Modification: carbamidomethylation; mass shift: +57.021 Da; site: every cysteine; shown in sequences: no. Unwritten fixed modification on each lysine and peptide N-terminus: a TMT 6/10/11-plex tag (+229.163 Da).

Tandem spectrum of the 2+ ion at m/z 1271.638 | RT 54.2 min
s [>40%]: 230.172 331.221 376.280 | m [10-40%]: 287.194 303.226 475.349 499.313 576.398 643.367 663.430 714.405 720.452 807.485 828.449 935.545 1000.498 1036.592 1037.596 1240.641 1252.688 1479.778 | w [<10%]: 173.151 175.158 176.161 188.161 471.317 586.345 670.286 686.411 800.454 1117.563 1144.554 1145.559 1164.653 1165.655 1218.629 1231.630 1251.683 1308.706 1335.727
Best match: TPASGANGDGSM[Oxidation]SQTQSGSTVK
Conf.: near certain, 99%
Elemental formula: C96[13C]8H174N28[15N]2O41S | Theoretical neutral mass: 2541.2383 Da | Matched intensity: 79% | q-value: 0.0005 | Protein: Protease 1 (P15636) | Position in protein: 290-311 | Species: Achromobacter lyticus | Observed mass: 2541.261 Da | Residues the ladder does not order: P2-A3, G8-D9, G10-S11
Assigned peaks: tag ion (230.172); a(1) (303.226); b(1) (331.221); y(1) (376.280); a(3) (471.317); y(2) (475.349); b(3) (499.313); y(3) (576.398); b(4) (586.345); b(5) (643.367); y(4) (663.430); a(6) (686.411); b(6) (714.405); y(5) (720.452); a(7) (800.454); y(6) (807.485); b(7) (828.449); y(7) (935.545); b(9) (1000.498); y(8) (1036.592); b(11) (1144.554); b(11) isotope (1145.559); y(9) (1164.653); y(9) isotope (1165.655); y(10) (1251.683); y(10) isotope (1252.688)

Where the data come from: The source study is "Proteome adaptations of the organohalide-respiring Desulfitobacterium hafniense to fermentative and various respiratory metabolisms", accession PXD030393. The sample derives from Desulfitobacterium hafniense DCB-2. Sample details: strain: DCB-2; material: cells; extract: OFF-Gel peptide fraction; fraction: 06. The enzyme used for digestion was trypsin. Instrument used: Orbitrap Fusion Lumos. Fragmentation used: HCD.